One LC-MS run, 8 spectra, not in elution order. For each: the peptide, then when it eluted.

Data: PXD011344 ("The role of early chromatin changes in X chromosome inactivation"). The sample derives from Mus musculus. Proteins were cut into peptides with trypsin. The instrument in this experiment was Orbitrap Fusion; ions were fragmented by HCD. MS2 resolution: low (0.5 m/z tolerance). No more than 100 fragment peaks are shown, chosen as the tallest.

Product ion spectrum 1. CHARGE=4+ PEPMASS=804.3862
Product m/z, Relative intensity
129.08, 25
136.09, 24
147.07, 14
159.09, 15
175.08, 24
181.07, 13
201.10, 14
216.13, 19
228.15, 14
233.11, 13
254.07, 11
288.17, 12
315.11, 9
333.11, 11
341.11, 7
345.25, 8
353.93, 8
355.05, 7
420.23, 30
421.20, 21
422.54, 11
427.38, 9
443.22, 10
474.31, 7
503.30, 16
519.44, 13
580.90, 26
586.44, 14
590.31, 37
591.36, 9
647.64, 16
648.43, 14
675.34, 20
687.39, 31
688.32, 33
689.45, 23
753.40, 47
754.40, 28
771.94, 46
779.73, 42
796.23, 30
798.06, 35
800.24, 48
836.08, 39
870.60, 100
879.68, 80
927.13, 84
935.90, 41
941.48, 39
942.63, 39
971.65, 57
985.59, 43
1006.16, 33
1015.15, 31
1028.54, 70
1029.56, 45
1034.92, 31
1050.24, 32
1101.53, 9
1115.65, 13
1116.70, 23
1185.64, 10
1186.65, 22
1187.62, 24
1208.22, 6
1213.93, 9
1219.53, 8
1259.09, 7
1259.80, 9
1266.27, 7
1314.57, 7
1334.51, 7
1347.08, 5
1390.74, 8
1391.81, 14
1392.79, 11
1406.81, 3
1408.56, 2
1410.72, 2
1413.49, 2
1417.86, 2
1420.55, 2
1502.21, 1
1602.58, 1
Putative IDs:
1. SGSFRDPTDDVHGSVLSLASSASSTYSSQIR - 0.99
Peak assignments: b(18)-H2O 2+ 927.13, b(17) 2+ 879.68, y(9) 1028.54, b(19) 2+ 971.65, precursor-H2O 4+ 800.24, y(6) 753.40, y(9) iso1 1029.56, b(15) 2+ 779.73, b(18) 2+ 935.90, y(8) 941.48, b(16) 2+ 836.08, y(5) 590.31, b(20)-H2O 2+ 1006.16, b(20) 2+ 1015.15, y(6) iso1 754.40, immonium Y 136.09, y(1) 175.08, y(11) 1186.65, y(4) 503.30, y(2) 288.17, y(5) iso1 591.36, b(12) 1314.57
RT (min): 63.4

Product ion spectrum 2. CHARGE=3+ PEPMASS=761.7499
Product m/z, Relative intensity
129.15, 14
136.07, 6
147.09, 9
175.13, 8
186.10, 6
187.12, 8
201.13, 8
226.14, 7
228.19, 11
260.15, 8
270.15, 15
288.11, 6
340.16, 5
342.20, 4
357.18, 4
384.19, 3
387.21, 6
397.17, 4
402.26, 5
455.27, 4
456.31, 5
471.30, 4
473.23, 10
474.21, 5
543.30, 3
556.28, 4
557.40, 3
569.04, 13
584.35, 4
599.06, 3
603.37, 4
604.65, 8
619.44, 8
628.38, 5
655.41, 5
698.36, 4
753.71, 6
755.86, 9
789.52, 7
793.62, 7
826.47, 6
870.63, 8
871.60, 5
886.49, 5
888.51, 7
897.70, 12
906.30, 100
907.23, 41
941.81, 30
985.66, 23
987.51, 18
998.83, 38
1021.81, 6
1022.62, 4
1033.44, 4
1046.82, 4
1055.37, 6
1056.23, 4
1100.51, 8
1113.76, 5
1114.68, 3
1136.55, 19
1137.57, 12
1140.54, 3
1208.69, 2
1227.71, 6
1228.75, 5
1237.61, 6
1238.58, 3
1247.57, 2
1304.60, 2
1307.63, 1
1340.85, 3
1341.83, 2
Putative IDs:
1. SSINAPQNMLNKPVSVTLELK - 0.99
Peak assignments: y(16) 2+ 906.30, y(18) 2+ 998.83, y(17) 2+ 941.81, y(9) 985.66, b(3)-H2O 270.15, y(1)-H2O 129.15, b(5) 473.23, y(1) 147.09, precursor-H2O 3+ 755.86, y(16) 3+ 604.65, b(2) 175.13, y(8) 888.51, y(7) 789.52, y(14) 2+ 793.62, y(11) 1227.71, b(3) 288.11, b(4) 402.26, y(10) 1113.76, y(11) iso1 1228.75, y(5) 603.37, b(5)-H2O 455.27, b(4)-H2O 384.19, y(10) iso1 1114.68, y(12) 1340.85, y(12) iso1 1341.83
RT (min): 62.4

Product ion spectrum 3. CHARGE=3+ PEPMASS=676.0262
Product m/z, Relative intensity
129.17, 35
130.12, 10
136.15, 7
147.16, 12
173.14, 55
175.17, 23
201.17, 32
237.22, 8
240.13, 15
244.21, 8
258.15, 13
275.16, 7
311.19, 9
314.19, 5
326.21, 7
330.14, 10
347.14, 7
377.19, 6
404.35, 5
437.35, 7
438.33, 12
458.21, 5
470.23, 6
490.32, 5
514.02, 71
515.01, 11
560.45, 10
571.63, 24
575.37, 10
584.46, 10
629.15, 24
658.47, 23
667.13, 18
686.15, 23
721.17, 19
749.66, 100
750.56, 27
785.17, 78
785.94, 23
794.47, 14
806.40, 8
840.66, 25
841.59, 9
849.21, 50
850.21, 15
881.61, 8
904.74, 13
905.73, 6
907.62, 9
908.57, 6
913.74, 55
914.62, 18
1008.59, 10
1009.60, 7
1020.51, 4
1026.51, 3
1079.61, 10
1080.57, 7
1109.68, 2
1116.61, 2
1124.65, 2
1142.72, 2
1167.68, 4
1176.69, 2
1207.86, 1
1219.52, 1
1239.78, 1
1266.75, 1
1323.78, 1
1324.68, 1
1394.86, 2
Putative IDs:
1. SLEQAGALDDPNRGSLVKR - 0.99
Peak assignments: y(14) 2+ 749.66, y(15) 2+ 785.17, y(9) 2+ 514.02, a(2) 173.14, y(17) 2+ 913.74, y(16) 2+ 849.21, b(2) 201.17, y(10) 2+ 571.63, y(11) 2+ 629.15, y(1) 175.17, y(13) 2+ 721.17, y(4) 2+ 258.15, y(17)-H2O 2+ 904.74, b(3) 330.14, y(9)-H2O 1008.59, y(5)-H2O 584.46, b(4) 458.21, y(9) 1026.51, y(10)-NH3 1124.65
RT (min): 23.5

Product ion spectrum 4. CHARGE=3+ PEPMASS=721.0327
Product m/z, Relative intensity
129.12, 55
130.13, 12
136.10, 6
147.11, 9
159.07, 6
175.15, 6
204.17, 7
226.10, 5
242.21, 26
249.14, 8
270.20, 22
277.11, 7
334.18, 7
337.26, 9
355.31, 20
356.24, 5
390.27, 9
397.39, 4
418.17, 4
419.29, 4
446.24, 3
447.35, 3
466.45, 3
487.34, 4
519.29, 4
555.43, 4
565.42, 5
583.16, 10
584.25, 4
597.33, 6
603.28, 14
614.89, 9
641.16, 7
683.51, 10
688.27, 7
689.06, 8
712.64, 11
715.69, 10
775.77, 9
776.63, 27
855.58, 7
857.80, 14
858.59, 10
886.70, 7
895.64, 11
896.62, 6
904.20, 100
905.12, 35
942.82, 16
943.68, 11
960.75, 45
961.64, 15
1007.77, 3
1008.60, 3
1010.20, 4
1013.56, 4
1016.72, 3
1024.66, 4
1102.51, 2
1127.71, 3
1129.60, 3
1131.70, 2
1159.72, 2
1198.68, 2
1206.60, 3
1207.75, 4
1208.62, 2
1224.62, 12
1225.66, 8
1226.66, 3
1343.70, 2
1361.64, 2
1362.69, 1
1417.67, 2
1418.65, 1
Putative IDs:
1. IKLPQGYHPNHVEEEWGK - 0.99
Peak assignments: y(15) 2+ 904.20, y(1)-H2O 129.12, y(16) 2+ 960.75, b(2) 242.21, b(3) 355.31, y(15) 3+ 603.28, y(10) 1224.62, y(17) 3+ 683.51, y(3) 390.27, y(1) 147.11, b(3)-H2O 337.26, y(10) iso1 1225.66, b(15) 2+ 886.70, y(2) 204.17, y(14) 2+ 855.58, immonium Y 136.10, immonium W 159.07, b(3) iso1 356.24, y(4) 519.29, y(8) 1013.56, y(9)-H2O 2+ 555.43, y(17) 2+ 1024.66, y(10)-H2O 1206.60, y(11) 1361.64, y(11) iso1 1362.69
RT (min): 25.5

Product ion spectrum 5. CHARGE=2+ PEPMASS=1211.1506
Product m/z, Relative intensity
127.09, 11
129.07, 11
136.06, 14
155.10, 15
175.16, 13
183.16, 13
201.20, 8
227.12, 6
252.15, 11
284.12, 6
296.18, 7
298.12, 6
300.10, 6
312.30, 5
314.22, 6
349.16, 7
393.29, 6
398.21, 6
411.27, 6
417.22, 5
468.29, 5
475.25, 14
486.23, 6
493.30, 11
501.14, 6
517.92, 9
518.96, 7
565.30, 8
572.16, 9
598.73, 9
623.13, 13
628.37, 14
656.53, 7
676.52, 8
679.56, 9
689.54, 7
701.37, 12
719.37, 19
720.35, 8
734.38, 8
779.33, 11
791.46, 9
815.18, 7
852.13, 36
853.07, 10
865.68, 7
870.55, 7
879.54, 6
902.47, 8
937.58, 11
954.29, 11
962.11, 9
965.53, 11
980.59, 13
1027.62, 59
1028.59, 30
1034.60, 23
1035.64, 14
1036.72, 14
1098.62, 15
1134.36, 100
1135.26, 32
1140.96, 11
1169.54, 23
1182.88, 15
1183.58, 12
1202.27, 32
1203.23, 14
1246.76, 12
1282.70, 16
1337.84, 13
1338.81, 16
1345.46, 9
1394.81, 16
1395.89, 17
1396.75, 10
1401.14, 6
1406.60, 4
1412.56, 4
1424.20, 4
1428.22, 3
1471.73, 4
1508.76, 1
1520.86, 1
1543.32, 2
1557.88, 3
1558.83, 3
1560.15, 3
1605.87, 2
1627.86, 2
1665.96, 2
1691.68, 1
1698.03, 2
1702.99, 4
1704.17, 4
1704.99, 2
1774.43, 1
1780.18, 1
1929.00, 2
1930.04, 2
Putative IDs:
1. GPPPGSPEPPILLAAPPVASACLGGR - 0.99
Peak assignments: y(24) 2+ 1134.36, y(11) 1027.62, y(18) 2+ 852.13, precursor-H2O 2+ 1202.27, y(11) iso1 1028.59, y(13) 1169.54, b(8) 719.37, y(15) 1395.89, b(15) 1394.81, y(14) 1282.70, y(12) 1098.62, y(25) 2+ 1182.88, b(2) 155.10, b(6)-H2O 475.25, y(1) 175.16, b(8)-H2O 701.37, b(6) 493.30, y(20) 2+ 965.53, b(3) 252.15, a(2) 127.09, y(15) iso1 1396.75, b(8) iso1 720.35, y(8) 734.38, y(15)-H2O 2+ 689.54, b(4) 349.16, y(18) 1702.99, y(18) iso1 1704.17, y(20) 1929.00, y(17) 1605.87, y(20) iso1 1930.04
RT (min): 97.2

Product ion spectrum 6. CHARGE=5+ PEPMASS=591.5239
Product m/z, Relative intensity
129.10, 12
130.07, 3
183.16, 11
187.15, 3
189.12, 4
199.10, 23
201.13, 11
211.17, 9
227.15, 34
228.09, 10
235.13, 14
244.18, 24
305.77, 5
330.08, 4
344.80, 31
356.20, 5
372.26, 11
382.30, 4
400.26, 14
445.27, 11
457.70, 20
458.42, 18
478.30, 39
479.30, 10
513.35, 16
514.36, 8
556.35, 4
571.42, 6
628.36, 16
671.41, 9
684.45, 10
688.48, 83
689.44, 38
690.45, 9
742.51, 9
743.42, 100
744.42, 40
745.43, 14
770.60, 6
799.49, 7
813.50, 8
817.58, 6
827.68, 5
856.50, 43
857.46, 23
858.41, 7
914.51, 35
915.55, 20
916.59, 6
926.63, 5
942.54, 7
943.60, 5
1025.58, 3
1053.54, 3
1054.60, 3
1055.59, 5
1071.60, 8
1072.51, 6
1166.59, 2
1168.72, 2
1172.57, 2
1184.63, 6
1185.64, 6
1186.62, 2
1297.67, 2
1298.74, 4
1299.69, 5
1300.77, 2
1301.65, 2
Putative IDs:
1. ARATLDDLLDTLKLLEEEPEPLPHPK - 0.99
Peak assignments: b(7) 743.42, y(6) 688.48, b(8) 856.50, b(7) iso1 744.42, y(4) 478.30, y(6) iso1 689.44, y(8) 914.51, y(2)-NH3 227.15, y(6) 2+ 344.80, y(2) 244.18, b(8) iso1 857.46, y(8) iso1 915.55, y(8) 2+ 457.70, b(6) 628.36, b(5) 513.35, b(4) 400.26, y(1)-H2O 129.10, b(7) 2+ or a(4) 372.26, y(4) iso1 479.30, b(2)-NH3 211.17, y(6)-NH3 671.41, y(7)-H2O 799.49, y(7) 817.58, b(14) 2+ 770.60, b(11) 1185.64, y(16)-H2O 2+ 926.63, b(12) 1298.74, b(4)-H2O 382.30, y(9)-H2O 1025.58, y(10) 1172.57, b(11) iso1 1186.62, y(11) 1301.65
RT (min): 97.6

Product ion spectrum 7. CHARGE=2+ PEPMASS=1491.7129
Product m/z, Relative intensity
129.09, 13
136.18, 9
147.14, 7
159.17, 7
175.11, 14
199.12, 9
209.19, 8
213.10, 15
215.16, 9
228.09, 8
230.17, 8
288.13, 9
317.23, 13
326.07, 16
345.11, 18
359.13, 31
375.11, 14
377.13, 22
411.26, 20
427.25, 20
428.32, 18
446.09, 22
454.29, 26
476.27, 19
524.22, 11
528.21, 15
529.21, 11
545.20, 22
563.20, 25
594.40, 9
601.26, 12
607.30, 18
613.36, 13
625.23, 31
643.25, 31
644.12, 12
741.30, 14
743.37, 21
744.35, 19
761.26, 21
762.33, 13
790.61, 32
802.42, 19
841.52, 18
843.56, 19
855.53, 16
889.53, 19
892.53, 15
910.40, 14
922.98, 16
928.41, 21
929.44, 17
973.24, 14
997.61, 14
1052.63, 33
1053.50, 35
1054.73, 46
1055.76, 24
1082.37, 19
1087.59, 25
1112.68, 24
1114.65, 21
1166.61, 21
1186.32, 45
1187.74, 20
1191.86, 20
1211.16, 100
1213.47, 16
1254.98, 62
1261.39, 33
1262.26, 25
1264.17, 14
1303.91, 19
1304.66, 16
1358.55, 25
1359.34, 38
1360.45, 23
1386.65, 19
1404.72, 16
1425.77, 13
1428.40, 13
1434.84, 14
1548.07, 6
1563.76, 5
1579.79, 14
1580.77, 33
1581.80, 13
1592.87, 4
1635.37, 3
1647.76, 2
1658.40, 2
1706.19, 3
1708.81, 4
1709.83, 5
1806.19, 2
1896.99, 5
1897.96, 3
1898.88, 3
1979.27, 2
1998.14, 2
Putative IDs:
1. MSSAVSPTPDITSEPPGYIYSSNFHAVK - 0.99
Peak assignments: y(9) 1052.63, y(14) 2+ 790.61, b(4)-H2O 359.13, y(4) 454.29, b(6) 563.20, b(4) 377.13, b(6)-H2O 545.20, b(8)-H2O 743.37, b(8) 761.26, b(12) 1187.74, y(7) 802.42, y(24) 2+ 1303.91, b(5) 476.27, y(8) 889.53, y(14) 1579.79, b(10) 973.24, y(3) 317.23, b(8) iso1 762.33, y(1)-H2O 129.09, y(5) 601.26, immonium Y 136.18, b(3)-H2O 288.13, y(2)-H2O 228.09, y(1) 147.14, y(15) iso1 1709.83, y(17) 1896.99, y(15) 1708.81, y(17) iso1 1897.96
RT (min): 63.4

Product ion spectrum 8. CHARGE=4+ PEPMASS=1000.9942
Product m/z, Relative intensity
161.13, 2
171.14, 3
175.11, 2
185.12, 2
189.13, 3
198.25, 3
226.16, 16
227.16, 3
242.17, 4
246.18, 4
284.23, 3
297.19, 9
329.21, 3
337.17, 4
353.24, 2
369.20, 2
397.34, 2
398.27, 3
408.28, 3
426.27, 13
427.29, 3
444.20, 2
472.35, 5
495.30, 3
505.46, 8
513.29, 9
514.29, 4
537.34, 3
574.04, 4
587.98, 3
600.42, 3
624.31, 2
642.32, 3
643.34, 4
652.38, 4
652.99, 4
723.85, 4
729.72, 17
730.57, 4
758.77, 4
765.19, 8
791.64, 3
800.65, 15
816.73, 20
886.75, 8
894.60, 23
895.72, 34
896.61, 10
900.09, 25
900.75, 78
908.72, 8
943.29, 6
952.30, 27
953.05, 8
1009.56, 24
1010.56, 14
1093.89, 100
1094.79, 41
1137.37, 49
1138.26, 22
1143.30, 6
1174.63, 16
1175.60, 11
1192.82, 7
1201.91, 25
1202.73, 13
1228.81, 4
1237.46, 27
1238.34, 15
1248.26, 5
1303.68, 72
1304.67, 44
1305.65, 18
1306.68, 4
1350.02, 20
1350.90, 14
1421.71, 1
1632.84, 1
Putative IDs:
1. TSASDLSRGEGLEPQAESPSVLGTPISTHSPPSQQPEAR - 0.99
Peak assignments: y(21) 2+ 1093.89, b(13) 1303.68, y(22) 2+ 1137.37, b(13) iso1 1304.67, y(17) 2+ 895.72, y(18) 2+ 952.30, y(24) 2+ 1237.46, y(23) 2+ 1201.91, y(9) 1009.56, y(15) 2+ 816.73, y(26) 2+ 1350.02, y(21) 3+ 729.72, b(12) 1174.63, b(16) 2+ 800.65, y(9) iso1 1010.56, b(12) iso1 1175.60, b(18) 2+ 908.72, b(15) 2+ 765.19, y(9) 2+ 505.46, y(23)-H2O 2+ 1192.82, y(36) 3+ 1248.26, y(4) 472.35, b(13) 2+ 652.38, y(2) 246.18, b(3)-H2O 242.17, b(2)-H2O 171.14, y(5) 600.42, b(12) 2+ 587.98, y(7) 2+ 408.28, b(2) 189.13, b(4)-H2O 329.21, y(1) 175.11, a(2) 161.13, y(13) 1421.71
RT (min): 51.4